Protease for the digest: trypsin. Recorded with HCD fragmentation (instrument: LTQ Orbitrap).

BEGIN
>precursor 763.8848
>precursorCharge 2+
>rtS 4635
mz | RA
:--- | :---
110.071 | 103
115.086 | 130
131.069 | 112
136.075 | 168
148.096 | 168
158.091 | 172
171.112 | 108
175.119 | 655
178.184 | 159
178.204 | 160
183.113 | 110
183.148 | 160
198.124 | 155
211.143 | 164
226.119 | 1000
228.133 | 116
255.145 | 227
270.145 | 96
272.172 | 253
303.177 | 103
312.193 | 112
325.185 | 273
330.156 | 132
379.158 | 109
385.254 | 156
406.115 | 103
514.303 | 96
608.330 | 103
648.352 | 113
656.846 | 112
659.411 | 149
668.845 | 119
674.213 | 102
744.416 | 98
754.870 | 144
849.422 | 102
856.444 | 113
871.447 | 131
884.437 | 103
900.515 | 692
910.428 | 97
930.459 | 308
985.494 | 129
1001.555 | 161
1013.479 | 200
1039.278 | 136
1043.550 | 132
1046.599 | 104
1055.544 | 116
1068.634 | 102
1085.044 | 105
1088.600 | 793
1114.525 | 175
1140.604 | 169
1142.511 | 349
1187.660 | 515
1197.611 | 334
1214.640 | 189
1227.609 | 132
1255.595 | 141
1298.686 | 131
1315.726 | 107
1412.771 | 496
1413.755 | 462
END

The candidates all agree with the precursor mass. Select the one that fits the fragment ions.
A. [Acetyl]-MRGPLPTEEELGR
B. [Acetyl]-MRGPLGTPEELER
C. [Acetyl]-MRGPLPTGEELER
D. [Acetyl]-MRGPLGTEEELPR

It's D: [Acetyl]-MRGPLGTEEELPR.

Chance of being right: 99%
Peak annotations:
- 158.091: y1-NH3
- 175.119: y1
- 255.145: y2-NH3
- 272.172: y2
- 325.185: int GPLG
- 330.156: b2
- 385.254: y3
- 514.303: y4
- 668.845: y12-NH3++
- 754.870: p-H2O++
- 884.437: b8
- 930.459: y8
- 1013.479: b9
- 1043.550: y9
- 1114.525: a10
- 1140.604: y10
- 1142.511: b10
- 1197.611: y11
- 1227.609: a11
- 1255.595: b11